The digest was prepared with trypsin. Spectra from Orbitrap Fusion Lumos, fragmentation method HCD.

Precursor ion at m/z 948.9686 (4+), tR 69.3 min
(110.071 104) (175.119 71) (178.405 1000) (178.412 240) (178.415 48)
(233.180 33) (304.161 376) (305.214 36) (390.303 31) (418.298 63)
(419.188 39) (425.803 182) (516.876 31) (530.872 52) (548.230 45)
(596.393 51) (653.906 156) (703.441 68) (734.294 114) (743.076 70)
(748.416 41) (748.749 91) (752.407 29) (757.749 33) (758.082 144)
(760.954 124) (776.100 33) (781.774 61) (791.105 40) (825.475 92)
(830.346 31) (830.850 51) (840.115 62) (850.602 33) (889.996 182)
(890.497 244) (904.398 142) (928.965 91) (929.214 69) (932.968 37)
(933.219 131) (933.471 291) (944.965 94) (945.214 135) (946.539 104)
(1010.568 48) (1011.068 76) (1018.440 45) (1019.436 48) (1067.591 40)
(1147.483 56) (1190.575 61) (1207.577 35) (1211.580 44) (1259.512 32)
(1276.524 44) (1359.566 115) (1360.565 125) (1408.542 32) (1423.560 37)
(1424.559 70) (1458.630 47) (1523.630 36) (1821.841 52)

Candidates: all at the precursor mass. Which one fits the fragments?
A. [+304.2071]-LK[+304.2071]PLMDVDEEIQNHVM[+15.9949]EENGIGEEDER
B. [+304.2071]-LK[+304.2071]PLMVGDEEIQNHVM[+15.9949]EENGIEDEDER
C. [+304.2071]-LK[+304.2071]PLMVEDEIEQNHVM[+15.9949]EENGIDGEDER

Select A ([+304.2071]-LK[+304.2071]PLMDVDEEIQNHVM[+15.9949]EENGIGEEDER). Compare the matched b and y ions: 25 for A, 9 for B and 9 for C.

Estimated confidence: high
Fragment matches: 110.071 imm(H), 175.119 y1, 304.161 y2, 305.214 intact tag, 390.303 a1, 418.298 b1, 419.188 y3, 425.803 b2(2+), 530.872 b4(2+), 548.230 y4, 596.393 b5(2+), 653.906 b6(2+), 703.441 b7(2+), 734.294 y6, 757.749 b14(3+), 760.954 b8(2+), 825.475 b9(2+), 830.346 y14(2+), 830.850 y14(2+) iso1, 850.602 b2, 889.996 b10(2+), 890.497 b10(2+) iso1, 904.398 y8, 932.968 p-64(4+), 933.219 p-64(4+) iso1, 933.471 p-64(4+) iso2, 946.539 b11(2+), 1010.568 b12(2+), 1011.068 b12(2+) iso1, 1018.440 y9, 1019.436 y9 iso1, 1067.591 b13(2+), 1147.483 y10, 1259.512 y11-17, 1276.524 y11, 1359.566 y12-64, 1360.565 y12-64 iso1, 1423.560 y12, 1458.630 y13-64